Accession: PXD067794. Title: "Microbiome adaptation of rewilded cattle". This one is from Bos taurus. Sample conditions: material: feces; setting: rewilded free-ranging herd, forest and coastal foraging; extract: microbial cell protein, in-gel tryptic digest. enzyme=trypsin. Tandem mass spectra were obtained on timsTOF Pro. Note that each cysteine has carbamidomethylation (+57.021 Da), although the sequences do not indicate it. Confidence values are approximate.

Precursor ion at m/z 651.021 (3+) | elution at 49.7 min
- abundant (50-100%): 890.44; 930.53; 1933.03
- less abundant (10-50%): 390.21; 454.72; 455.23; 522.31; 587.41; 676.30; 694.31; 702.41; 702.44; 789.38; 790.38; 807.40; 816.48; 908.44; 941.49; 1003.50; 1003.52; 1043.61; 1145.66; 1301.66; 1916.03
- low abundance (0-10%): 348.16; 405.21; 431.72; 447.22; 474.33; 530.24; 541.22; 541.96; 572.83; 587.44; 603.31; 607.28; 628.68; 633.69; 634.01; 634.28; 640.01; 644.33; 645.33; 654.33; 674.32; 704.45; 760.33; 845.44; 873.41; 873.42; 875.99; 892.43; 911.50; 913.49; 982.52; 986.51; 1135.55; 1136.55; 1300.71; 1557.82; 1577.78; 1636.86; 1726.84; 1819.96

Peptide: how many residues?
17 residues.

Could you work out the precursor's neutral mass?
1950.041 Da. Working: subtract the proton mass 1.00728 from the m/z, then multiply by 3.

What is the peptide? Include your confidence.
NSKYNSLTINNDITLLK
Conf.: confident, 99%
Also possible: none in contention

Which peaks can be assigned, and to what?
454.72  b8(2+)
474.33  y4
522.31  y9(2+)
572.83  y10(2+)
587.41  y5
607.28  b5
674.32  b12-NH3(2+)
676.30  b6-H2O
694.31  b6
702.44  y6
789.38  b7-H2O
790.38  b7-NH3
807.40  b7
816.48  y7
890.44  b8-H2O
908.44  b8
913.49  y8-NH3
930.53  y8
1003.52  b9-H2O
1043.61  y9
1819.96  y16-NH3